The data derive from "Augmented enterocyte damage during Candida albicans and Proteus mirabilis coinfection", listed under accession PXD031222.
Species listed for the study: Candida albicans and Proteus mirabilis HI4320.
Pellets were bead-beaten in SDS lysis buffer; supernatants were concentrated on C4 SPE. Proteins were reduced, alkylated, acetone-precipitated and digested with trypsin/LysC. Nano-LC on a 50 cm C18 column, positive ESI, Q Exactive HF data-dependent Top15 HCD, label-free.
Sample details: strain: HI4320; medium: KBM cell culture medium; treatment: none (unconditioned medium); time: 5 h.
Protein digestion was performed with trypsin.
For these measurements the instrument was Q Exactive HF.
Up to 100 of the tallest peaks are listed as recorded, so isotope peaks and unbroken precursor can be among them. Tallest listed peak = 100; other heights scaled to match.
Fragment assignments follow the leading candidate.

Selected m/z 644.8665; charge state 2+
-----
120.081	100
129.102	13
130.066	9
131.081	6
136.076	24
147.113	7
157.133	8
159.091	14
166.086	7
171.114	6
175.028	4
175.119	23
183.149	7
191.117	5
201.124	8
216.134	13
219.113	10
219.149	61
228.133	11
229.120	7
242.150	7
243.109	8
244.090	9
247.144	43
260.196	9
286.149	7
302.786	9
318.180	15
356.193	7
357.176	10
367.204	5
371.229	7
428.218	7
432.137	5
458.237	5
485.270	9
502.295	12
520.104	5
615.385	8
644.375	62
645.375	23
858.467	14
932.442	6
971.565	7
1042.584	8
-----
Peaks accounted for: 147.113 (y1); 260.196 (y2); 502.295 (y4); 615.385 (y5); 858.467 (y7); 1042.584 (y9); 247.144 (b2); 318.180 (b3); 129.102 (y1-H2O); 371.229 (y3-NH3); 485.270 (y4-NH3); 219.149 (a2); 191.117 (internal FA-CO); 219.113 (internal FA); 228.133 (internal LN); 242.150 (internal QL); 243.109 (internal NQ); 244.090 (internal NE); 356.193 (internal LNQ); 357.176 (internal LNE); 120.081 (F immonium)
Leading candidate: VFALNELNQLK
Confidence: 99%
Elemental formula: C59H97N15O17
Precursor mass error: -0.2 ppm
Bonds covered: 7 of 10
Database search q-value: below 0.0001
Protein's organism: Proteus mirabilis